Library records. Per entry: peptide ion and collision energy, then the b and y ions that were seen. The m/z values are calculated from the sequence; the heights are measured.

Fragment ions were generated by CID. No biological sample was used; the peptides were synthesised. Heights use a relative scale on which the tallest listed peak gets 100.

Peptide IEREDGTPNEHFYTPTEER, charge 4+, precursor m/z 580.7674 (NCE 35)
(175.1190,1) y1+
(200.1212,1) b3++
(217.1057,1) y3++
(243.1339,1) b2+
(264.6425,1) b4++
(304.1616,8) y2+
(316.1559,39) y5++
(322.1559,5) b5++
(366.6798,5) y6++
(399.2350,1) b3+
(401.1905,22) b7++
(426.8618,2) b11+++
(433.2041,6) y3+
(448.2114,1) y7++
(449.7169,1) b8++
(474.8810,1) y11+++
(475.8846,4) b12+++
(506.7383,1) b9++
(507.2319,69) y12+++
(521.7457,2) y8++
(528.2776,1) b4+
(530.2391,6) b13+++
(534.2518,10) y4+
(540.9145,3) y13+++
(559.9216,1) y14+++
(563.9216,25) b14+++
(571.2596,1) b10++
(590.2751,1) y9++
(596.2725,1) b15+++
(631.3046,36) y5+
(639.7891,3) b11++
(643.3046,3) b5+
(672.9693,1) b17+++
(693.3118,6) y17+++
(700.3260,3) b6+
(711.8179,3) y11++
(713.3233,4) b12++
(715.9835,1) b18+++
(732.3522,4) y6+
(760.3442,100) y12++
(794.8550,16) b13++
(801.3737,26) b7+
(810.8681,1) y13++
(839.3788,2) y14++
(845.3788,39) b14++
(893.9052,1) b15++
(895.4156,2) y7+
(896.8923,1) y15++
(898.4265,1) b8+
(944.4290,1) b16++
(961.4136,1) y16++
(1008.9503,1) b17++
(1042.4840,1) y8+
(1141.5120,1) b10+
(1179.5430,1) y9+

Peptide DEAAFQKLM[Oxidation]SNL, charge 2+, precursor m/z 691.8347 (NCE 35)
(245.0768,31) b2+
(246.1448,9) y2+
(316.1139,58) b3+
(333.1768,24) y3+
(361.1993,1) y6++
(387.1510,51) b4+
(395.6901,1) b7++
(425.2286,1) y7++
(452.2322,1) b8++
(480.2122,27) y4+
(498.7628,7) y8++
(525.7499,21) b9++
(534.2195,47) b5+
(534.2813,47) y9++
(569.2659,52) b10++
(569.7999,52) y10++
(593.2963,22) y5+
(626.2874,98) b11++
(634.3212,10) y11++
(662.2780,46) b6+
(721.3913,63) y6+
(790.3730,17) b7+
(849.4499,71) y7+
(903.4570,49) b8+
(996.5182,100) y8+
(1050.4924,95) b9+
(1067.5554,26) y9+
(1137.5245,25) b10+
(1138.5925,18) y10+
(1251.5674,2) b11+

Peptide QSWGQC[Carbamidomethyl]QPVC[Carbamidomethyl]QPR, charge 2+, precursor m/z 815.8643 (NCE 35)
(272.1717,11) y2+
(378.6947,1) y6++
(400.2303,15) y3+
(402.1772,3) b3+
(459.1987,2) b4+
(522.7393,2) y8++
(560.2609,33) y4+
(586.7686,2) y9++
(587.2573,4) b5+
(615.2794,8) y10++
(659.3293,7) y5+
(708.3190,34) y11++
(747.2879,5) b6+
(751.8350,6) y12++
(756.3821,100) y6+
(875.3464,10) b7+
(884.4407,19) y7+
(972.3992,1) b8+
(1044.4713,25) y8+
(1071.4677,7) b9+
(1172.5299,4) y9+
(1229.5514,11) y10+
(1231.4983,6) b10+
(1359.5569,7) b11+
(1415.6307,1) y11+
(1456.6096,1) b12+
(1502.6627,1) y12+

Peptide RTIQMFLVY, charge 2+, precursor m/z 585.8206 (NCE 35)
(182.0812,19) y1+
(250.1530,1) b4++
(258.1561,1) b2+
(281.1496,11) y2+
(371.2401,1) b3+
(389.2074,3) b6++
(394.2336,3) y3+
(445.7495,22) b7++
(495.2837,100) b8++
(499.2987,2) b4+
(541.3021,4) y4+
(630.3392,4) b5+
(672.3425,1) y5+
(777.4076,7) b6+
(800.4011,1) y6+
(890.4917,32) b7+
(913.4852,1) y7+
(989.5601,24) b8+
(1014.5328,1) y8+